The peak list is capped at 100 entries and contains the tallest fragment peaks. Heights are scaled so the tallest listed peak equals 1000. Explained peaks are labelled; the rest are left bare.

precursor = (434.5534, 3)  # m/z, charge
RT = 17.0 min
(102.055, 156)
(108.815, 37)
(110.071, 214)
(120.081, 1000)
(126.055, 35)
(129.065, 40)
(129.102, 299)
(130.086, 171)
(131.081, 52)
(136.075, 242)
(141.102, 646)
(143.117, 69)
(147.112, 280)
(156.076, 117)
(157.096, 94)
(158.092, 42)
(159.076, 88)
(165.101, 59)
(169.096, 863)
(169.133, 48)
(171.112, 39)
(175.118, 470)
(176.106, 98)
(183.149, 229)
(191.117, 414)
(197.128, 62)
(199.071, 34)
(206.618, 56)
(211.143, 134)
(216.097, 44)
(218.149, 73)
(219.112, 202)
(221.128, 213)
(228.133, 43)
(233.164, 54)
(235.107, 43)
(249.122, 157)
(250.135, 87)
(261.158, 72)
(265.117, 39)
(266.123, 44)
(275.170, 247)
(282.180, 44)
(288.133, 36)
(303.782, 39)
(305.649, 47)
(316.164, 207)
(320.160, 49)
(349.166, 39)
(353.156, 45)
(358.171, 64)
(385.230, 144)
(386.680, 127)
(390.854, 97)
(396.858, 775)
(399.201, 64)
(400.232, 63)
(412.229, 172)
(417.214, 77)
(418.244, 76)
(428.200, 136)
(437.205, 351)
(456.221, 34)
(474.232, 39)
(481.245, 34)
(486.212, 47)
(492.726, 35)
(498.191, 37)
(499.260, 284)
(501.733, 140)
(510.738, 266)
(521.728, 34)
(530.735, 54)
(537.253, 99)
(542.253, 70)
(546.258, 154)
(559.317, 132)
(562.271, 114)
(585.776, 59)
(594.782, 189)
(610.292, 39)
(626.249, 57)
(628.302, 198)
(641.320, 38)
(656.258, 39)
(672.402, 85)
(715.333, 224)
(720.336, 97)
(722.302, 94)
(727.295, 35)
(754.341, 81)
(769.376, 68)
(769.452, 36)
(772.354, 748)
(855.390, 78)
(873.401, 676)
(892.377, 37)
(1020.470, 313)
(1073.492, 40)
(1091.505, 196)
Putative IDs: no confident match

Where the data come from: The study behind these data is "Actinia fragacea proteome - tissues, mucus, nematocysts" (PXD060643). The material is from Actinia fragacea. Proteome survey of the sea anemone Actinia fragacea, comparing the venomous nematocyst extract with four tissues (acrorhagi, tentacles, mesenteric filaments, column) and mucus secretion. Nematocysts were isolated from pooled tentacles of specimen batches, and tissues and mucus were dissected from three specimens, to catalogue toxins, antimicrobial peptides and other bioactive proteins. Proteolytic enzyme: trypsin. The spectra come from Q Exactive HF, and fragmentation was by HCD.